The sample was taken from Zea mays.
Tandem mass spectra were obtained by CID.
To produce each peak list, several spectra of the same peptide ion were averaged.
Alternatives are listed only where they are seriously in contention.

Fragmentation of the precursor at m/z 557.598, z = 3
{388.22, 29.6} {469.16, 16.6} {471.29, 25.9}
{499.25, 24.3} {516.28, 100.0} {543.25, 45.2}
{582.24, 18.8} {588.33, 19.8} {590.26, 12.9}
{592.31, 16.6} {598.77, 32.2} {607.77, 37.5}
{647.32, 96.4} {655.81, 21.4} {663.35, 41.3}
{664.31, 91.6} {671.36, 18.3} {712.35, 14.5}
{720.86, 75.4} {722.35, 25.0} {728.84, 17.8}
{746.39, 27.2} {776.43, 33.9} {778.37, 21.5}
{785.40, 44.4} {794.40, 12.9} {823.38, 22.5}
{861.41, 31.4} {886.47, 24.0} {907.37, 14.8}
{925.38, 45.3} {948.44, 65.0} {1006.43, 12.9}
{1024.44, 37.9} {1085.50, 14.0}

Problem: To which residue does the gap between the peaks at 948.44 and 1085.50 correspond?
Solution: For a gap of 137.06, the match is histidine (H), with residue mass 137.06.

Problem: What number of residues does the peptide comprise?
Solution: 14 residues in total.

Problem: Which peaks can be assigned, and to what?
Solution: y3 (388.22), internal EHSD (469.16), y4-NH3 (499.25), y4 (516.28), y9^2 (543.25), y10-H2O^2 (598.77), y10^2 (607.77), y5 (647.32), y11-NH3^2 (655.81), y11^2 (664.31), y12-NH3^2 (712.35), y12^2 (720.86), y6 (746.39), y13^2 (778.37), y7 (861.41), b8-H2O (907.37), b8 (925.38), y8 (948.44), b9-H2O (1006.43), b9 (1024.44), y9 (1085.50)

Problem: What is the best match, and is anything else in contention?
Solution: DDLIEHSDVMQNVR (very strong)